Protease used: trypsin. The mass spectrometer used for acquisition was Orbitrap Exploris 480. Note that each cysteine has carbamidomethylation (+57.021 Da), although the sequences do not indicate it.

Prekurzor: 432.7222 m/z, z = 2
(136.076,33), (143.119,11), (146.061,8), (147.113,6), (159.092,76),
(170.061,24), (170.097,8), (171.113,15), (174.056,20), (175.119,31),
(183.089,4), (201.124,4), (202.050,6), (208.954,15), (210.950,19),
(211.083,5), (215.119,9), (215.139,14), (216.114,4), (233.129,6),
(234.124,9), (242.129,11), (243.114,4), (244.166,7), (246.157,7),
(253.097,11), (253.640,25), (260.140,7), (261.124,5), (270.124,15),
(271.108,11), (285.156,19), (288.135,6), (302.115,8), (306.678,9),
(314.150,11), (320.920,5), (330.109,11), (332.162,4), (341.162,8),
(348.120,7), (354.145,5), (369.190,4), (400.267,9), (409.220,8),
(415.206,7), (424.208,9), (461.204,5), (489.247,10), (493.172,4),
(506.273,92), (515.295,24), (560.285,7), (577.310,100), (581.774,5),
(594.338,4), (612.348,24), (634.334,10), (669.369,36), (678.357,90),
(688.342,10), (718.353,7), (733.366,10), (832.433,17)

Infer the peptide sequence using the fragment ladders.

A precursor at m/z 432.7222 with charge 2+ means a neutral mass of 863.430 Da.

y series | from C-terminus | start H2O + H+ (19.018):
y1 175.119: +156.101 = R
y2 246.157: +71.038 = A
y3 409.220: +163.063 = Y
y4 506.273: +97.053 = P
y5 577.310: +71.037 = A
y6 678.357: +101.047 = T
Last y ion to MH+: 186.08 = W

The match is WTAPYAR (calculated mass 863.429 Da).

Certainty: high, 99%
Fragment matches: Y immonium (136.076) | W immonium (159.092) | y1 (175.119) | int(PY-CO) (233.129) | y2 (246.157) | y4^2+ (253.640) | a2 (260.140) | int(PY) (261.124) | b2-H2O (270.124) | b2 (288.135) | int(APY) (332.162) | b3-H2O (341.162) | y3 (409.220) | parent-NH3^2+ (424.208) | y4-NH3 (489.247) | y4 (506.273) | y5-NH3 (560.285) | y5 (577.310) | y6 (678.357)